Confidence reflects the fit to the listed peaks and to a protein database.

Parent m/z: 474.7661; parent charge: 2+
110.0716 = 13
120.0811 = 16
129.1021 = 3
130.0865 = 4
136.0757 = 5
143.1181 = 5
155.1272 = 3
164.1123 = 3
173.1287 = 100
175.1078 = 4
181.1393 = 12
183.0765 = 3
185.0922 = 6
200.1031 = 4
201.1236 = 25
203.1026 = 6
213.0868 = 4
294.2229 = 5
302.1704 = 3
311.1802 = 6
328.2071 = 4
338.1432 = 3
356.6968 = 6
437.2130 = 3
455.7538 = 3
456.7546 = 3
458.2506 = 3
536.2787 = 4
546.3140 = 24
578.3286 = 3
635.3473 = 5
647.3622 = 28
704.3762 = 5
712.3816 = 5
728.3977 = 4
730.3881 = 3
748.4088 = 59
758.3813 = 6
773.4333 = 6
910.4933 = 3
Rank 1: SLTTAFFR[+6.0201], probability 99%
Modifications: a heavy SILAC label on R8
Calculated mass: 947.5172 Da
Precursor error: +0.5 ppm
Explained intensity: 73%
Bond coverage: 5 of 7
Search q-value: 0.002
Order not fixed by the main ion series: S1-L2, A5-F6
Peak annotations:
181.14  y1+
328.21  y2+
546.31  y4+
647.36  y5+
748.41  y6+
201.12  b2+
302.17  b3+
164.11  y1-NH3+
311.18  y2-NH3+
458.25  y3-NH3+
173.13  a2+
175.11  internal TT-CO
185.09  internal TT-H2O
203.10  internal TT
120.08  imm. F

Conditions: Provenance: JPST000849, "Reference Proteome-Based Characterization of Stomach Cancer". Taxon: Homo sapiens. Conditions of this sample: strain: SNU-1; material: cells; health: stomach cancer; fraction: fraction 7. The protease used was trypsin. The instrument in this experiment was Q Exactive; ions were fragmented by HCD.